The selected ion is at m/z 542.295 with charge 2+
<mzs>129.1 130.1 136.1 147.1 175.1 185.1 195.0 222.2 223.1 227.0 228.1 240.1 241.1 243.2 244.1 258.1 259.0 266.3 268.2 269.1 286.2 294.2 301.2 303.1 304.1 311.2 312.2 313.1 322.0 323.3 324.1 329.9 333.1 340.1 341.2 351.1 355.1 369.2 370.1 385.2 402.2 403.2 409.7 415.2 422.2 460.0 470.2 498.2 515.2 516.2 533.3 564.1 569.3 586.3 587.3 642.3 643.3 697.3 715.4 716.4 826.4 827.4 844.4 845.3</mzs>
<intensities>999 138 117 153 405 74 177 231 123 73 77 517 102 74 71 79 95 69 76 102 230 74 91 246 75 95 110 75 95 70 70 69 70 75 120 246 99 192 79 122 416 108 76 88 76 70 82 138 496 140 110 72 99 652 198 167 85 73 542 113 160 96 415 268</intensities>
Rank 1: [Ammonia-loss]-QKEEALVQR - 0.99
Modified residues: ammonia loss on the N-terminus
Calculated mass: 1082.5720 Da
Intensity explained: 59%
Backbone bonds with an ion: 7 of 8
Precursor neutral mass: 1082.575 Da
Order not shown by the fragments: Q1-K2
Ion assignments:
- 175.1: y1
- 222.2: b2-H2O
- 240.1: b2
- 258.1: y4 2+
- 286.2: y2-NH3
- 303.1: y2
- 341.2: a3
- 351.1: b3-H2O
- 369.2: b3
- 385.2: y3-NH3
- 402.2: y3
- 403.2: y3 M+1
- 470.2: a4
- 498.2: b4
- 515.2: y4
- 516.2: y4 M+1
- 533.3: parent-H2O 2+
- 569.3: b5
- 586.3: y5
- 587.3: y5 M+1
- 697.3: y6-H2O
- 715.4: y6
- 716.4: y6 M+1
- 826.4: y7-H2O
- 844.4: y7
- 845.3: y7 M+1

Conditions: Source species: Mus musculus. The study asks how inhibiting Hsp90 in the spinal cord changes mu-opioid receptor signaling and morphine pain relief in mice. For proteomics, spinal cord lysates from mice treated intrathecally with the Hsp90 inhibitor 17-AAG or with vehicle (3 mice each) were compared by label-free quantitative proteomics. The experiment used Orbitrap Fusion Lumos as its mass spectrometer. Fragment masses are of low resolution, good to about 0.5 m/z.